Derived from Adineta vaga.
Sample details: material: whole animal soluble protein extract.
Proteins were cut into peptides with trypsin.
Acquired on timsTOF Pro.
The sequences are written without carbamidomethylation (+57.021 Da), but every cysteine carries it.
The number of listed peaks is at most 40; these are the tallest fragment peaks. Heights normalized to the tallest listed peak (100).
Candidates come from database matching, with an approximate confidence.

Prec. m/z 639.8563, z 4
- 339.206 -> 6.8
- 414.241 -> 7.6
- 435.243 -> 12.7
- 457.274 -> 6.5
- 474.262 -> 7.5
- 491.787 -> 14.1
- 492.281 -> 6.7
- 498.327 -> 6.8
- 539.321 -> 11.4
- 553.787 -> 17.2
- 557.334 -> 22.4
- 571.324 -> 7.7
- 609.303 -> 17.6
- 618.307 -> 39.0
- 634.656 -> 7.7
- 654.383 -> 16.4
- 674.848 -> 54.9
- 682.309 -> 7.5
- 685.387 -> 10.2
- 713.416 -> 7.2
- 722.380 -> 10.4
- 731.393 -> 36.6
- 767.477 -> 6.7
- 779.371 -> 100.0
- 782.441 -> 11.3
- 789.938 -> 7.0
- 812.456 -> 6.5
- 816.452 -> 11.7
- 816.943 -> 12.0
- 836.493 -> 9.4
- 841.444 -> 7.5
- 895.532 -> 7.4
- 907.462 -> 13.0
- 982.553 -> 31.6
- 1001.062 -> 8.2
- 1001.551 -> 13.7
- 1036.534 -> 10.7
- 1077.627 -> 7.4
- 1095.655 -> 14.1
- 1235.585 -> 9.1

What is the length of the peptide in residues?
Length: 24 residues.

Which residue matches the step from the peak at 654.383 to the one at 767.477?
Difference 113.094, in line with leucine or isoleucine (L/I) (residue mass 113.084).

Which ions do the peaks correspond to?
682.309 [y6]; 779.371 [y7 +P]; 907.462 [y8 +K]; 553.787 [y10 2+ +AQ]; 1235.585 [y11 +E]; 618.307 [y11 2+]; 674.848 [y12 2+ +L]; 731.393 [y13 2+ +L]; 816.452 [y15 2+ +GL]; 557.334 [b5]; 654.383 [b6 +P]; 767.477 [b7 +L]; 982.553 [b10 +SAG]; 491.787 [b10 2+]; 1095.655 [b11 +L]; 609.303 [y11-H2O 2+]; 722.380 [y13-H2O 2+]; 539.321 [b5-H2O]; 836.493 [b8-H2O]; 1077.627 [b11-H2O]

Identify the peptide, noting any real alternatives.
TVDKIPLSAGLLLEAQKPGTYGER (0.99)

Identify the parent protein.
Countin-like protein (XAT740_LOCUS1917, A0A813RAZ1, Adineta ricciae), residues 176 to 199.

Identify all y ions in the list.
y6, y7, y8, y10, y11, y12, y13 and y15.